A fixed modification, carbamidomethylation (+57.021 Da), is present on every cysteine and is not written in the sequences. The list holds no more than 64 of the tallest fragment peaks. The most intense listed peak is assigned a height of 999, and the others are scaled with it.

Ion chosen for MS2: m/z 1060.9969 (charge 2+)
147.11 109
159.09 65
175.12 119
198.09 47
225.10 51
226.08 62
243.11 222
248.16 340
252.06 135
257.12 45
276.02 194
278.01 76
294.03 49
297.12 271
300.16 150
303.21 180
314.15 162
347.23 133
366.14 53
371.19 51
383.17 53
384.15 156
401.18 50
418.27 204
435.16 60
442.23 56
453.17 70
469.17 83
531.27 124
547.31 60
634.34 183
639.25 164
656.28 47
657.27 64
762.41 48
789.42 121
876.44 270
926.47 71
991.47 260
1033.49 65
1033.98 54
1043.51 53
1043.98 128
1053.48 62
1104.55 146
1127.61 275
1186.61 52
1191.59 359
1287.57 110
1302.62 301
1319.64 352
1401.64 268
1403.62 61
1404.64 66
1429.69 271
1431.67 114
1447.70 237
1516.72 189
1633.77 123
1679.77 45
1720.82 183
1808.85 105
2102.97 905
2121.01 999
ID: QNASSWQQSLDNQSEAVTK (confidence 99%)
Modifications: none; Monoisotopic mass: 2119.9770 Da; Mass error: +1.0 ppm; Share of listed intensity explained: 49%; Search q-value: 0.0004; Residues the ladder does not order: Q1-N2
Matched peaks:
147.11 y1
159.09 imm. W
225.10 b2-H2O
226.08 b2-NH3
243.11 b2
248.16 y2
257.12 internal QQ
297.12 b3-NH3
300.16 internal EAV
314.15 b3
347.23 y3
383.17 b4-H2O
384.15 b4-NH3
401.18 b4
418.27 y4
547.31 y5
634.34 y6
656.28 b6-H2O
657.27 b6-NH3
762.41 y7
876.44 y8
991.47 y9
1104.55 y10
1191.59 y11
1302.62 y12-NH3
1319.64 y12
1429.69 y13-H2O
1447.70 y13
1633.77 y14
1720.82 y15

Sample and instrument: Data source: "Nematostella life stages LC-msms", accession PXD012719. Sample species: Nematostella vectensis. Protease used: trypsin. Spectra were acquired on Q Exactive. Fragment peaks have been charge-reduced to 1+ wherever their charge could be determined.